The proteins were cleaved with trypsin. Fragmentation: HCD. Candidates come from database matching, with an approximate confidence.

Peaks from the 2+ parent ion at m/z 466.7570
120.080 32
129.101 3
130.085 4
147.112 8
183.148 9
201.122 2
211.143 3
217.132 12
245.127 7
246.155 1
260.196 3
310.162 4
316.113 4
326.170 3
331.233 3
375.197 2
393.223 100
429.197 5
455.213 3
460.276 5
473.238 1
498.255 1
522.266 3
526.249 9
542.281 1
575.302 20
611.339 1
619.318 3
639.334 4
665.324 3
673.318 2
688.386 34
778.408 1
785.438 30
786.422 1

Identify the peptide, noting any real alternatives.
FPIDEAIK (confidence 99%)

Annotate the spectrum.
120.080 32 imm. F
129.101 3 y1-H2O
130.085 4 y1-NH3
147.112 8 y1
183.148 9 int. PI-CO
201.122 2 ?
211.143 3 int. PI
217.132 12 a2
245.127 7 b2
246.155 1 ?
260.196 3 y2
310.162 4 ?
316.113 4 int. DEA
326.170 3 int. PID
331.233 3 y3
375.197 2 ?
393.223 100 y7++
429.197 5 int. IDEA
455.213 3 int. PIDE
460.276 5 y4
473.238 1 b4
498.255 1 ?
522.266 3 ?
526.249 9 int. PIDEA
542.281 1 ?
575.302 20 y5
611.339 1 ?
619.318 3 ?
639.334 4 int. PIDEAI
665.324 3 ?
673.318 2 b6
688.386 34 y6
778.408 1 ?
785.438 30 y7
786.422 1 ?

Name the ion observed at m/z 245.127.
m/z 245.127 represents b2, namely the first 2 residues (FP), charge 1+.

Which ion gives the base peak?
It is y7++ at m/z 393.223: the last 7 residues (PIDEAIK), charge 2+.

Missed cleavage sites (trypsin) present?
No missed cleavages.